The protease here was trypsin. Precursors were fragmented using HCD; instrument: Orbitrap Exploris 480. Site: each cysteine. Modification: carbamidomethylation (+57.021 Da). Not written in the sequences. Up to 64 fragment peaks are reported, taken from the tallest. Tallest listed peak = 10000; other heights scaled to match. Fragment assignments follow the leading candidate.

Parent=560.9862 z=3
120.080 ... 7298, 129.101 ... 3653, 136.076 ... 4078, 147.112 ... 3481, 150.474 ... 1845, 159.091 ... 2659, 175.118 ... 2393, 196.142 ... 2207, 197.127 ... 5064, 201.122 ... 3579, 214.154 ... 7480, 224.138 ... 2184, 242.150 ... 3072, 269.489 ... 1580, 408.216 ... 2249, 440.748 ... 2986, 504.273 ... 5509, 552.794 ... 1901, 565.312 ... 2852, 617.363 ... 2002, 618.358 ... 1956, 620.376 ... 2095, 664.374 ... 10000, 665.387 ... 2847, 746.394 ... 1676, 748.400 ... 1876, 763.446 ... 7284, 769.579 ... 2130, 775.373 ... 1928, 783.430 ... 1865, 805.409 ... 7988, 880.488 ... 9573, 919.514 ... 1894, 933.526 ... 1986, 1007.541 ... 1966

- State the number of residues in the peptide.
  Its length is 15 residues.

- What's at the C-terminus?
  Residue: lysine (K).

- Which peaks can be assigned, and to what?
  147.112 (y1 +K), 504.273 (y4 +TQQ), 617.363 (y5 +L), 748.400 (y6 +M), 805.409 (y7 +G), 565.312 (b5), 664.374 (b6 +V), 763.446 (b7 +V), 129.101 (y1-H2O)

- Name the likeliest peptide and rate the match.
  HLQSVVVLGMLTQQK (99%)